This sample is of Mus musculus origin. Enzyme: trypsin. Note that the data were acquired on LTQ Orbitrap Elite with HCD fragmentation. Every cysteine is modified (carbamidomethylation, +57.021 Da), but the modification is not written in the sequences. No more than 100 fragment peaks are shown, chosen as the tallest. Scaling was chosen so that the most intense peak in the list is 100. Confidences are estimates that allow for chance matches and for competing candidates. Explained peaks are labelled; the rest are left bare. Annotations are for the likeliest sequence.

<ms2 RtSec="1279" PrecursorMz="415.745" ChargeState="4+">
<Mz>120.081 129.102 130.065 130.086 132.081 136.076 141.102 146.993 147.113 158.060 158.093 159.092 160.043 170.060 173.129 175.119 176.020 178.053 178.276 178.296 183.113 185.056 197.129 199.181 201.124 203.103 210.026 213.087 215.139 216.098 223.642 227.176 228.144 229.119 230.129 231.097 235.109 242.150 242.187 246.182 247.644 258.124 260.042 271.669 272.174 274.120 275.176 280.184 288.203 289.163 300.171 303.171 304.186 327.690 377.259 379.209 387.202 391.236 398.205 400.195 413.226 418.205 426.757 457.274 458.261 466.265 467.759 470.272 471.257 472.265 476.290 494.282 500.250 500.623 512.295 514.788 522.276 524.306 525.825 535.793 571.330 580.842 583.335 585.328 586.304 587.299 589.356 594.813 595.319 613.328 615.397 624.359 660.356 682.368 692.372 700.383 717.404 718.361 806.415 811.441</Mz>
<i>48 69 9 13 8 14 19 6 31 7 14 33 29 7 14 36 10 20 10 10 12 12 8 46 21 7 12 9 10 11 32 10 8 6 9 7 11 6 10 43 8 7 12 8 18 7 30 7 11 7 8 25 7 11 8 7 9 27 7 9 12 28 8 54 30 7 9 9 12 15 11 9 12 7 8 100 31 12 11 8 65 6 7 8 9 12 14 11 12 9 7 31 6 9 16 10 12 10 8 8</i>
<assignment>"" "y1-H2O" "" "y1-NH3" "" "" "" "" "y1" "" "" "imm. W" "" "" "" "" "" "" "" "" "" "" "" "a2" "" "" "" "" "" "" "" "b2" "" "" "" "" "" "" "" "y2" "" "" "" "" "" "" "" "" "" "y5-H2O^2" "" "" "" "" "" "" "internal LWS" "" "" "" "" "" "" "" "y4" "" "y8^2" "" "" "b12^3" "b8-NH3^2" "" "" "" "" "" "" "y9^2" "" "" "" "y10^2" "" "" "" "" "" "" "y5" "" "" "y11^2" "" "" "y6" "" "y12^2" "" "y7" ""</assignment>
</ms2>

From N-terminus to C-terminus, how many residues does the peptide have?
Length: 14 residues.

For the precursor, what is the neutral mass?
Result 1658.951 Da; calc: (m/z − 1.00728) × 4.

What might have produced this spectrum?
LLWSLLKNPHPDVK
Probability correct: 0.99

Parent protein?
Outer dynein arm-docking complex subunit 2 (Odad2, B2RY50), residues 835 to 848.

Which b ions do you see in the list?
b2 and b12.